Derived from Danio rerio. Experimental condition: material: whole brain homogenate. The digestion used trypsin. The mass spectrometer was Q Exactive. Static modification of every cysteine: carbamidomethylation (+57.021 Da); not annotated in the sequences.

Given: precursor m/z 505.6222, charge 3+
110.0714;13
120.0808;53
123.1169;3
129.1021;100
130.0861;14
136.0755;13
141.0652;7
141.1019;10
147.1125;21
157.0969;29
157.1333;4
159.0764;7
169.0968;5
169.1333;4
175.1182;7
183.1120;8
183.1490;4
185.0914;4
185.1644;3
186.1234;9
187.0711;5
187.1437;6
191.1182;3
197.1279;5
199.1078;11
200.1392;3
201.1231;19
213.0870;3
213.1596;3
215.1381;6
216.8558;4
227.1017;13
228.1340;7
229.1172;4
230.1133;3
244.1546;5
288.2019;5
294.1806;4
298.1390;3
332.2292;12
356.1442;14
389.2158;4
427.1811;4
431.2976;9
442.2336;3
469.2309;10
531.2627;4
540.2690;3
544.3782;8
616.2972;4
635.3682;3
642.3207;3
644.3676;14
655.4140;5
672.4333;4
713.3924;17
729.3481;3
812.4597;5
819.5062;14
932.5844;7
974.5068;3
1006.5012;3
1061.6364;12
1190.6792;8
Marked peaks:
Imm-F	120.0808
a2	129.1021
y1-NH3	130.0861
int AP-CO	141.1019
y1	147.1125
b2	157.0969
int AP	169.0968
int LV-CO	185.1644
int GK	186.1234
int PE-CO	199.1078
a3	200.1392
int LV	213.1596
int PE	227.1017
b3	228.1340
int APE	298.1390
y3	332.2292
int PEE	356.1442
int IFQ	389.2158
int APEE	427.1811
y4	431.2976
int PEEI	469.2309
y5	544.3782
int PEEIF	616.2972
y11-H2O²⁺	635.3682
y11²⁺	644.3676
y6-NH3	655.4140
y6	672.4333
y7	819.5062
y8	932.5844
y9	1061.6364
y10	1190.6792
Best match: GVAPEEIFQLVGKK (99%)
PTMs: none | Elemental formula: C70H115N17O20 | Error: -3.7 ppm | Cleavages seen: 11 of 13 | Measured neutral mass: 1513.845 Da | Order not shown by the fragments: G1-V2, G12-K13